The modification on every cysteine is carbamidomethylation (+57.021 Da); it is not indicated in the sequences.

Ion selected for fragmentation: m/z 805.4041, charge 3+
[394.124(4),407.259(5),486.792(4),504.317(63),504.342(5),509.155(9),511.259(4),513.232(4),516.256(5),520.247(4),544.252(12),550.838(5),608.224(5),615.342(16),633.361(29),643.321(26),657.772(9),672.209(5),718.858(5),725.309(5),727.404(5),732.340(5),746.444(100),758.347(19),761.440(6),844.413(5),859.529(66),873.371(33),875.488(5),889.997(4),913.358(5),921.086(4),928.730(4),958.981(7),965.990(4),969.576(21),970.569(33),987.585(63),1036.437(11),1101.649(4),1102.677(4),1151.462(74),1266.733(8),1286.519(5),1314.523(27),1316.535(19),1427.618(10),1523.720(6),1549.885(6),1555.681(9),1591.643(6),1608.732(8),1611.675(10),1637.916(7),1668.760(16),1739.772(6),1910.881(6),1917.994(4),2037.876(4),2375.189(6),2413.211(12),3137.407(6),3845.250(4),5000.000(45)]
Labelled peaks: 407.259 = y3 +FLK, 504.317 = y4 +P, 633.361 = y5 +E, 746.444 = y6 +I, 859.529 = y7 +I, 544.252 = b5, 643.321 = b6 +V, 758.347 = b7 +D, 873.371 = b8 +D, 1036.437 = b9 +Y, 1151.462 = b10 +D, 1314.523 = b11 +Y, 657.772 = b11++, 1427.618 = b12 +L, 615.342 = y5-H2O, 516.256 = a5, 394.124 = internal DDY
Top candidate: HGSVYVDDYDYLKIIEPFLK
Probability correct: 90%
Calculated mass: 2413.2206 Da | Matched intensity: 54% | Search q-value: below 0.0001 | Stretches of unproven order: H1-Y5, F18-K20

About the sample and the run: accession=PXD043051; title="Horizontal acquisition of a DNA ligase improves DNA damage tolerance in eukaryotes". The sample derives from Adineta vaga. Experimental condition: material: whole animal soluble protein extract. The digestion used trypsin. Instrument | timsTOF Pro.